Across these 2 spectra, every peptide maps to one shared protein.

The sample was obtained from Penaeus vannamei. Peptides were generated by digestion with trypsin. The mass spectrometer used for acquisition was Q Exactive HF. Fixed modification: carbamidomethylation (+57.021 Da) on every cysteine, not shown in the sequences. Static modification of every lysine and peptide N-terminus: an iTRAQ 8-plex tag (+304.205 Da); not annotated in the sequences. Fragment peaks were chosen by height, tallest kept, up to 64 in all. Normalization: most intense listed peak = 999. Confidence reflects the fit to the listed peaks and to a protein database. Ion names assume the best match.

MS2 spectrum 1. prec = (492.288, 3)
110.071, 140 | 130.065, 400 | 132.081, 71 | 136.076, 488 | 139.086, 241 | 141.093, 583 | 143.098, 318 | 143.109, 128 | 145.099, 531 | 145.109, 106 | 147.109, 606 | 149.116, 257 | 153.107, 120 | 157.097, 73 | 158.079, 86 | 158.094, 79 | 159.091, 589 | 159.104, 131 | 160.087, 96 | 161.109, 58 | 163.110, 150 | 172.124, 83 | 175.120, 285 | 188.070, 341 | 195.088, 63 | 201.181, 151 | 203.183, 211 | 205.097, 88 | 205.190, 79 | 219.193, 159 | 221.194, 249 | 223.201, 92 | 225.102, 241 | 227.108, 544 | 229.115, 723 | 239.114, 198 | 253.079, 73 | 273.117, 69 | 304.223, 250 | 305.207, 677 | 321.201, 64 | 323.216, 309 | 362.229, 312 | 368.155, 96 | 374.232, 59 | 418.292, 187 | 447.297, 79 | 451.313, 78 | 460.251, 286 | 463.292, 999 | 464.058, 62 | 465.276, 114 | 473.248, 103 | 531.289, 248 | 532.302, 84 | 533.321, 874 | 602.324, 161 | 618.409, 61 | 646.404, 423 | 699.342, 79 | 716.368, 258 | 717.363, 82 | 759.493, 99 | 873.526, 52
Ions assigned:
  158.094 y1-NH3
  175.120 y1
  273.117 y2-NH3
  418.292 b1
  460.251 y4
  531.289 y5
  533.321 b2
  602.324 y6
  618.409 a3
  646.404 b3
  699.342 y7-NH3
  716.368 y7
  759.493 b4
  873.526 b5
Sequence: LDILNAAGLDR
Probability: 0.99

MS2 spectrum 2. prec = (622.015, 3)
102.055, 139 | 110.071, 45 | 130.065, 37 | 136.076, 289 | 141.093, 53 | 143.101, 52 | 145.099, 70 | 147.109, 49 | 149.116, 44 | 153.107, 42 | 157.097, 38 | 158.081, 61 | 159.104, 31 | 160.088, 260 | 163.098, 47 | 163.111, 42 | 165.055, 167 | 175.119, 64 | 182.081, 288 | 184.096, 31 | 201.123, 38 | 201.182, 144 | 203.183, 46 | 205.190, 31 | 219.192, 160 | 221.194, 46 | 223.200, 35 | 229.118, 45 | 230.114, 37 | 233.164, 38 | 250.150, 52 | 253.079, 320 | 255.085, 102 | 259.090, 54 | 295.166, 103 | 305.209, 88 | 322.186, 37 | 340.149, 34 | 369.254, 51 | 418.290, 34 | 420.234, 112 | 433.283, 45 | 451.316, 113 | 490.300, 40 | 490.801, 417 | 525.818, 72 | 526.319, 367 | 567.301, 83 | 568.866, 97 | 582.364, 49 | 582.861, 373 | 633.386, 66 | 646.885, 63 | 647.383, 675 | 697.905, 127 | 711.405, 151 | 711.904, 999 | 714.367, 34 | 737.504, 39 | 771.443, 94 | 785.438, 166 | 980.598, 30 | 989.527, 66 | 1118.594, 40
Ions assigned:
  102.055 imm(E)
  136.076 imm(Y)
  182.081 y1
  259.090 internal-EE
  295.166 y2
  305.209 whole tag
  369.254 b1^2
  433.283 b3^2
  490.801 b4^2
  526.319 b5^2
  582.861 b6^2
  647.383 b7^2
  711.904 b8^2
  737.504 b1
  785.438 b9^2
  980.598 b4
Sequence: KGADALEEFLY
Probability: 0.99

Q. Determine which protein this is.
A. RNA helicase (C7M84_006115, A0A3R7PL42).

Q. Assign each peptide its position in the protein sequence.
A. LDILNAAGLDR (515-525), KGADALEEFLY (556-566).

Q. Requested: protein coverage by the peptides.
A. 22 of 770 residues covered (3%).